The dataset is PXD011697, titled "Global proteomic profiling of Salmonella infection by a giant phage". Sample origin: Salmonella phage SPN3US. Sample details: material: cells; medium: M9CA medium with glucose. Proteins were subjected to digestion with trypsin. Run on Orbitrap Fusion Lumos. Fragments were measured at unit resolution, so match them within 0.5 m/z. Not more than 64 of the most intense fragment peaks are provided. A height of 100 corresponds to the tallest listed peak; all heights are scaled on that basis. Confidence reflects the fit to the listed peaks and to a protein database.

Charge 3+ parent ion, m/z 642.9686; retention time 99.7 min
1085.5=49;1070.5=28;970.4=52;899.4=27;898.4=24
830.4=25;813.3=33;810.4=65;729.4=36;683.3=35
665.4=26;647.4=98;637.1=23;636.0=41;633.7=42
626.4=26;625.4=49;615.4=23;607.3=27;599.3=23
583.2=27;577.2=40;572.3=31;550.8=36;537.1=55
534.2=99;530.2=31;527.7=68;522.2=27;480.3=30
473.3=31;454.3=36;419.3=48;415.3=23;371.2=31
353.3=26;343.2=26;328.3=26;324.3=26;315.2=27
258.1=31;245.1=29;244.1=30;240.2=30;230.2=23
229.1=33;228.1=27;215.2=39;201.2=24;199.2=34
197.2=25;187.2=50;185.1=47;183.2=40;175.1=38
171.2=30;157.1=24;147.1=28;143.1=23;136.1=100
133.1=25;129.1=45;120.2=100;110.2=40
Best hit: EQLTEQLDC[+57.0215]YLDLMR 0.99
Chemical formula: C81H131N21O29S2
Theoretical neutral mass: 1925.8863 Da
Cleavages seen: 11 of 14
Fragment assignments:
  136.1 imm(Y)
  157.1 y1-H2O
  175.1 y1
  240.2 b2-H2O
  258.1 b2
  324.3 y5^2
  343.2 a3
  371.2 b3
  419.3 y3
  534.2 y4
  583.2 b5-H2O
  647.4 y5
  729.4 b6
  810.4 y6
  899.4 y14^2
  970.4 y7
  1085.5 y8